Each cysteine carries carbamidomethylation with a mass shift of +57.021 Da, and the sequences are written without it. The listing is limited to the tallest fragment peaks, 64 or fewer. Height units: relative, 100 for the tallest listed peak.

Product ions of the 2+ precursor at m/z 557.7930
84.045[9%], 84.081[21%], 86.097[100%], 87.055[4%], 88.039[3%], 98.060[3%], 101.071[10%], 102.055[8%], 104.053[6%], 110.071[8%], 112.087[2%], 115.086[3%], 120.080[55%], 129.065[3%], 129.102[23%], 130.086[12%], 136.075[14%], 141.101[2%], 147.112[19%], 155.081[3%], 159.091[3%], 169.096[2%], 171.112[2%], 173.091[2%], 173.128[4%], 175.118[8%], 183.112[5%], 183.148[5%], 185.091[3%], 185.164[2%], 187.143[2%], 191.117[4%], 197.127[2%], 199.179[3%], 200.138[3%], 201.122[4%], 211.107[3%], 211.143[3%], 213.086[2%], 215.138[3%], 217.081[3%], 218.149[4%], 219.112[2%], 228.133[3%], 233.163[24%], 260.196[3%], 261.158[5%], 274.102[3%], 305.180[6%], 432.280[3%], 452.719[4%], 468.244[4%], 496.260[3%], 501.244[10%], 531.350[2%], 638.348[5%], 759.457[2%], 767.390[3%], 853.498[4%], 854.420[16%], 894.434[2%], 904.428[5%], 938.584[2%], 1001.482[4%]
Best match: LFSEGLYSAK, probability 99%
Modifications: none
Chemical formula: C52H79N11O16
Monoisotopic mass: 1113.5706 Da
Error: +0.7 ppm
Bond coverage: 8 of 9
Protein: GTPase-activating protein and VPS9 domain-containing protein 1 (GAPVD1, A0A671UMW0)
Location: 184-193
Species: Sparus aurata
Observed mass: 1113.571 Da
Residues whose order the peaks leave open: G5-L6
Peak labels:
* 147.112 = y1
* 218.149 = y2
* 305.180 = y3
* 468.244 = y4
* 638.348 = y6
* 767.390 = y7
* 854.420 = y8
* 1001.482 = y9
* 501.244 = y9^2
* 261.158 = b2
* 129.102 = y1-H2O
* 130.086 = y1-NH3
* 200.138 = y2-H2O
* 201.122 = y2-NH3
* 233.163 = a2
* 171.112 = internal GL
* 217.081 = internal SE
* 274.102 = internal SEG
* 84.045 = immonium E-H2O
* 84.081 = immonium K-NH3
* 86.097 = immonium L/I
* 102.055 = immonium E
* 120.080 = immonium F
* 136.075 = immonium Y

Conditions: Organism of origin: Sparus aurata. The digest was prepared with trypsin. Instrument: Q Exactive.